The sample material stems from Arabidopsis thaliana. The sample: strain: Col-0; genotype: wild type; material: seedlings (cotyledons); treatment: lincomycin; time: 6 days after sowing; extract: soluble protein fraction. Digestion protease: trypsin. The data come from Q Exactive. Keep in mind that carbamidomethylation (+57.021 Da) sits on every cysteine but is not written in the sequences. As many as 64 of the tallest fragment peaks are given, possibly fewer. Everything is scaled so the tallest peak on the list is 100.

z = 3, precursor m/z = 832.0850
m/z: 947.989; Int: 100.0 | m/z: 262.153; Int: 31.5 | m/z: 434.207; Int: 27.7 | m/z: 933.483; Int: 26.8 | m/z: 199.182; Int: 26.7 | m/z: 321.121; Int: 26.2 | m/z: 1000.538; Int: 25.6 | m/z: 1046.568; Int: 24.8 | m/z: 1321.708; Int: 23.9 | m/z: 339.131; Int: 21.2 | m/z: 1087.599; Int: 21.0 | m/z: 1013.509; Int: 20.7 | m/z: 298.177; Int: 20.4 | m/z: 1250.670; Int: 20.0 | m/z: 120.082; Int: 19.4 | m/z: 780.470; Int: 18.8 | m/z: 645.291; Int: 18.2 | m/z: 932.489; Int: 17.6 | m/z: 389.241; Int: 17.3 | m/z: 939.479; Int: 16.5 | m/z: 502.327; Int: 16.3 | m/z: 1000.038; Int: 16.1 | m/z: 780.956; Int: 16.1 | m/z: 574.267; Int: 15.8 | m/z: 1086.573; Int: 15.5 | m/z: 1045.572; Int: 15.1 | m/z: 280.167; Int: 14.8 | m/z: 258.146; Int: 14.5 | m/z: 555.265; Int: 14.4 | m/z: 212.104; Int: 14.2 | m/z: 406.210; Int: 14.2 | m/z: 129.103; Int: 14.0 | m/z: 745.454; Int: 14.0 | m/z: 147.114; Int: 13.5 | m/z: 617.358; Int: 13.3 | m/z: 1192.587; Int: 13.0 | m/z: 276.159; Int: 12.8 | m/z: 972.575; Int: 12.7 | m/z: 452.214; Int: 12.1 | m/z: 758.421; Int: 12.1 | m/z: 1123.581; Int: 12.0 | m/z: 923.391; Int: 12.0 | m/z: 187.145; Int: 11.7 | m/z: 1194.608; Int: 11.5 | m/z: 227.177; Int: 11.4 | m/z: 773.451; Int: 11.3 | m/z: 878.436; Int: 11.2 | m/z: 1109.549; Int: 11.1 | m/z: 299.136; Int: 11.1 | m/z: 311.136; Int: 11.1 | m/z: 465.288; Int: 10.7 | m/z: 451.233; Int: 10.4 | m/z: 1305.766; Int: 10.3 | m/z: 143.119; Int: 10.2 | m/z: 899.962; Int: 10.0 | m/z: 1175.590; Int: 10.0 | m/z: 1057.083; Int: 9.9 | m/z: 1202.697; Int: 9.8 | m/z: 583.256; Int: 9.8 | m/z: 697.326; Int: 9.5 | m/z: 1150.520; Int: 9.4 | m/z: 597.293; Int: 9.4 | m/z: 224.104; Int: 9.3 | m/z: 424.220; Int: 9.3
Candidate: NGPSLMPGGSFQAYDNIKDILEK 0.99
PTMs: none | Elemental formula: C110H172N28O36S | Calculated monoisotopic mass: 2493.2210 Da | Mass error: +4.9 ppm | Share of listed intensity explained: 49% | Bond coverage: 13 of 22 | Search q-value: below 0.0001 | Observed mass: 2493.233 Da
Assignments:
y17++ 947.989
int. SFQA 434.207
y11+ 1321.708
b4-NH3+ 339.131
y9+ 1087.599
y18++ 1013.509
int. PSL 298.177
y10+ 1250.670
immonium F 120.082
y3+ 389.241
y17-NH3++ 939.479
y4+ 502.327
int. PGGSFQ 574.267
int. PSL-H2O 280.167
y2-H2O+ 258.146
int. PGG 212.104
y1-H2O+ 129.103
y6+ 745.454
y1+ 147.114
y5+ 617.358
y2+ 276.159
y8+ 972.575
b5-NH3+ 452.214
int. PGGS 299.136
b5-H2O+ 451.233
b6-NH3+ 583.256
b7+ 697.326